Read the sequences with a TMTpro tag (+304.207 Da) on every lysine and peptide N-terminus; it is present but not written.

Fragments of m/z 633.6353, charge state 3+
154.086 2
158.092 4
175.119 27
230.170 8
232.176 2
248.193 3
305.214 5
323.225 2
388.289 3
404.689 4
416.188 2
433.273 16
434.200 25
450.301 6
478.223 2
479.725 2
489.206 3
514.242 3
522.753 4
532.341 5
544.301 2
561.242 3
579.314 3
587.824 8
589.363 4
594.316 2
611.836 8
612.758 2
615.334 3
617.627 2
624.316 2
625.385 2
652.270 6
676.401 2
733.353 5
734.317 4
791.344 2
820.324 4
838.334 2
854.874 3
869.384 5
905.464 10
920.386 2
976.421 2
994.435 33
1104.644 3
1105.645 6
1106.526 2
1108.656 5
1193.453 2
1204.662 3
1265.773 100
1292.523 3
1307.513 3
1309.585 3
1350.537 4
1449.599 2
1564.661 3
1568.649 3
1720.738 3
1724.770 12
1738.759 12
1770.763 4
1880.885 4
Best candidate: QVGSGGDGERW(+31.99)GSDR
P(correct): 90%
Bond coverage: 9 of 14
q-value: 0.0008
Peak annotations: 158.092: y(1)-NH3, 175.119: y(1), 305.214: tag ion, 404.689: y(6)(2+), 416.188: y(4)-H2O, 433.273: b(1), 434.200: y(4), 489.206: y(8)-NH3(2+), 532.341: b(2), 561.242: internal GERW(+31.99), 589.363: b(3), 624.316: b(10)(2+), 652.270: y(5), 676.401: b(4), 733.353: b(11)(2+), 791.344: y(6)-NH3, 905.464: b(7), 920.386: y(7)-NH3, 976.421: y(8)-H2O, 994.435: y(8), 1292.523: y(12)-H2O, 1350.537: y(13)-NH3, 1449.599: y(14)-NH3, 1724.770: b(14)

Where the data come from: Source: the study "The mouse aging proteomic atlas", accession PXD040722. Sample from Mus musculus. Experimental condition: strain: C57BL/6J; genotype: wild type; mixed in run: ages 6, 15, 24 and 30 months. Proteins were proteolysed with trypsin. MS/MS acquired on Orbitrap Fusion Lumos.